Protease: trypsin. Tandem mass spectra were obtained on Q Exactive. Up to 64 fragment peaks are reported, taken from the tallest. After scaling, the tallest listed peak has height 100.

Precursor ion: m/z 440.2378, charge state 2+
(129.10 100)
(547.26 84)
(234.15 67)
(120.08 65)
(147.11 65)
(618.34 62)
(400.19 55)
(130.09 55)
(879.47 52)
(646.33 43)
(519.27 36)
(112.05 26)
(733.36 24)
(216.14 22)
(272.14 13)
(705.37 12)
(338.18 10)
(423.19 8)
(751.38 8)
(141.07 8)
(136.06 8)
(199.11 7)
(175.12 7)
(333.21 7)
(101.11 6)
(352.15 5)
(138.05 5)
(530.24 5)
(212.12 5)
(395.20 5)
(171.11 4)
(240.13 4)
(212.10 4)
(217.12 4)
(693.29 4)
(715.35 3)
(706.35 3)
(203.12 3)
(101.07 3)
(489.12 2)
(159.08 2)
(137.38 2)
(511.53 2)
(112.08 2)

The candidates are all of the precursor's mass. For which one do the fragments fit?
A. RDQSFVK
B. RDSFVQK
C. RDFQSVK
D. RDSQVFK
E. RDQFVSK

Final answer: E, RDQFVSK. The number of matched b and y ions is 4 for A, 3 for B, 5 for C, 3 for D and 8 for E.

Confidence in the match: confident, 99%
Fragment matches: y1 at 147.11, y2 at 234.15, y3 at 333.21, b2 at 272.14, b3 at 400.19, b4 at 547.26, b5 at 646.33, b6 at 733.36, y1-H2O at 129.10, y1-NH3 at 130.09, y2-H2O at 216.14, y2-NH3 at 217.12, b4-NH3 at 530.24, b6-H2O at 715.35, a4 at 519.27, a5 at 618.34, a6 at 705.37, p at 879.47, imm(Q) at 101.07, imm(K) at 101.11, imm(F) at 120.08